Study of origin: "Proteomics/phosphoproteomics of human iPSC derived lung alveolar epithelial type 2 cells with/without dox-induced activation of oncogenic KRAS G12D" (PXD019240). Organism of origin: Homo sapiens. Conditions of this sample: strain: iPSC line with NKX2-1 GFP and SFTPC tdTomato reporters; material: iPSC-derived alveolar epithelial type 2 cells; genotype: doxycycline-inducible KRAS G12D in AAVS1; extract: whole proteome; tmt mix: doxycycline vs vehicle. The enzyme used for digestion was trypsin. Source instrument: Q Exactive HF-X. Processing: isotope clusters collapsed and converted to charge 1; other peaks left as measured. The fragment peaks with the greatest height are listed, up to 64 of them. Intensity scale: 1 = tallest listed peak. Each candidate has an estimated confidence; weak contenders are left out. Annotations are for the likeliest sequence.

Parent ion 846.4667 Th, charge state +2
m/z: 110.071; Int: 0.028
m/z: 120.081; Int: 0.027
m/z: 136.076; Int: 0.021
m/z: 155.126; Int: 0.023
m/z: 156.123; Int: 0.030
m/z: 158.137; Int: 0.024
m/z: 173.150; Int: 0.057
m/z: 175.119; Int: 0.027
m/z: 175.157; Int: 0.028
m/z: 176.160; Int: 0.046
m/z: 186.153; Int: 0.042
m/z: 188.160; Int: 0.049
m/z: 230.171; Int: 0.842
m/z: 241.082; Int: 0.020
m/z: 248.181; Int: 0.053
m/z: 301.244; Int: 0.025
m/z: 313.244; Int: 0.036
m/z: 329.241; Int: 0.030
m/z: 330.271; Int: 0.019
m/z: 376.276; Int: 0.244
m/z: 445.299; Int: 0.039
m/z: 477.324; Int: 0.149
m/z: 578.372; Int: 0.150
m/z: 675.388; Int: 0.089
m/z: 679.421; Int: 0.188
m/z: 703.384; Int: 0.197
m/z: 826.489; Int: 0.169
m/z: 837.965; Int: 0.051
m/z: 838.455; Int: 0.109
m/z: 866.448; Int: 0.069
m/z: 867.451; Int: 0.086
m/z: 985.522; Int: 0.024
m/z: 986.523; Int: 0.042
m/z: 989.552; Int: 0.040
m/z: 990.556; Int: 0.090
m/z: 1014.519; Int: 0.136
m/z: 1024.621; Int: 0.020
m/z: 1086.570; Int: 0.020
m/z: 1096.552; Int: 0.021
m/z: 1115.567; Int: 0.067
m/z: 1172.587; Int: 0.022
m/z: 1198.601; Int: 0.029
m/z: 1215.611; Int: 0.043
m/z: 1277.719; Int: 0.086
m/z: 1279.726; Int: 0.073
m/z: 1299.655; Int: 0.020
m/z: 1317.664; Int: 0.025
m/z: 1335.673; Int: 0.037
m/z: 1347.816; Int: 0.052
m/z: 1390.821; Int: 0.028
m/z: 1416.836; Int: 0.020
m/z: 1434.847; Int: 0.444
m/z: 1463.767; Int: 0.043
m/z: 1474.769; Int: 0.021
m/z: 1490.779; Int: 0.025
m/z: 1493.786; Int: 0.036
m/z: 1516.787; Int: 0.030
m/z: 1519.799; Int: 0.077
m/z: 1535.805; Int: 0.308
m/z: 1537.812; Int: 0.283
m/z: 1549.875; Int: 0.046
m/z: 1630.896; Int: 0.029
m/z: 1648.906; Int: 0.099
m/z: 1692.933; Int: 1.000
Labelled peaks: 376.276 [y1]; 477.324 [y2]; 578.372 [y3]; 679.421 [y4]; 826.489 [y5]; 989.552 [y6]; 703.384 [b4]; 866.448 [b5]; 1215.611 [b8]; 241.082 [b2-18]; 1096.552 [b7-18]; 675.388 [a4]; 838.455 [a5]; 120.081 [immonium F]; 136.076 [immonium Y]; 230.171 [intact tag]
Plausible peptides: {"[+42.0106]-TDSK[+229.1629]YFTTTK[+229.1629]": 0.99}
Modified residues: acetylation on the N-terminus, a TMT 6/10/11-plex tag on K4 and a TMT 6/10/11-plex tag on K10
Monoisotopic mass: 1690.9183 Da
Error: +0.3 ppm
Share of listed intensity explained: 38%
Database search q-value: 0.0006
Protein match: AP-1 complex subunit beta-1 (AP1B1, Q10567)
Residues: 2-11